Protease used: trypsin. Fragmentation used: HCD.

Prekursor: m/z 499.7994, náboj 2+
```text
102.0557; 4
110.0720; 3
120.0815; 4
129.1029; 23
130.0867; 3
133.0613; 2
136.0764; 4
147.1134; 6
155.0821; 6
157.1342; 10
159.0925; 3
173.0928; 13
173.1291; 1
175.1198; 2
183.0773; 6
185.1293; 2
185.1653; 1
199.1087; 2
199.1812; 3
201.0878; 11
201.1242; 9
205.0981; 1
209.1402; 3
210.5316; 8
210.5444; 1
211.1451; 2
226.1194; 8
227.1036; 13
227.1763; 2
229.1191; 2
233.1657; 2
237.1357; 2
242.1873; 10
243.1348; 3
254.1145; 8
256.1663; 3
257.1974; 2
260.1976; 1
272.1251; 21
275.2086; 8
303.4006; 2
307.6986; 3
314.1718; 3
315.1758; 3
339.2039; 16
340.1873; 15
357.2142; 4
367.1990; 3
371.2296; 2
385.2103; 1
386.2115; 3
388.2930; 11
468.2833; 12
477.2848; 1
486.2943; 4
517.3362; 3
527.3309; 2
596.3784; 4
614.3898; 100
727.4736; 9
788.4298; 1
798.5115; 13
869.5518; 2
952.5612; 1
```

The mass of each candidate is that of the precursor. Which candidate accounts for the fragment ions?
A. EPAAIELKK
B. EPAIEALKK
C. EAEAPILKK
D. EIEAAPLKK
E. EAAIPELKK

The answer is E. In terms of matched b and y ions, the counts are 6 for A, 5 for B, 6 for C, 5 for D and 12 for E.

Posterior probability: 0.99
Marked peaks: 147.1134 is y1; 275.2086 is y2; 388.2930 is y3; 517.3362 is y4; 614.3898 is y5; 307.6986 is y5 2+; 727.4736 is y6; 798.5115 is y7; 869.5518 is y8; 201.0878 is b2; 272.1251 is b3; 385.2103 is b4; 129.1029 is y1-H2O; 130.0867 is y1-NH3; 257.1974 is y2-H2O; 596.3784 is y5-H2O; 183.0773 is b2-H2O; 254.1145 is b3-H2O; 367.1990 is b4-H2O; 102.0557 is a1; 173.0928 is a2; 357.2142 is a4; 157.1342 is AI-CO internal; 185.1293 is AI internal; 199.1087 is PE-CO internal; 211.1451 is IP internal; 227.1036 is PE internal; 242.1873 is LK internal; 243.1348 is EL internal; 256.1663 is AAI internal; 340.1873 is IPE internal; 371.2296 is ELK internal; 468.2833 is PELK internal